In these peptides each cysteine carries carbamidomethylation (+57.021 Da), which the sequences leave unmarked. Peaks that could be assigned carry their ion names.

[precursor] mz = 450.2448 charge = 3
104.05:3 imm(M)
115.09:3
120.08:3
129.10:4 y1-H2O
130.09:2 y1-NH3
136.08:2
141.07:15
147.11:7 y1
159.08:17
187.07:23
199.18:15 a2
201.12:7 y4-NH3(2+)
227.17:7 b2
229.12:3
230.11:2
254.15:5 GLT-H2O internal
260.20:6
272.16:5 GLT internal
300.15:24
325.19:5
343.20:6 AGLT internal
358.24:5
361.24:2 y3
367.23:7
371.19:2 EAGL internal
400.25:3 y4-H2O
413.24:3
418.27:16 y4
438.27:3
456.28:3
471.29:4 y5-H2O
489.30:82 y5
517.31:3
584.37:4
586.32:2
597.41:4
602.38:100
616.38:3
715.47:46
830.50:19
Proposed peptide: ILDKMEEAGLTK via the M+1 peak (0.90)
Mods: none | Elemental formula: C58H102N14O20S | Explained intensity: 36% | Stretches of unproven order: D3-E7, L10-T11

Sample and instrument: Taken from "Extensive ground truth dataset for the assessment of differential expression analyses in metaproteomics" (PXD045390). Proteins were proteolysed with trypsin. MS/MS on Orbitrap Exploris 480, fragmentation by HCD.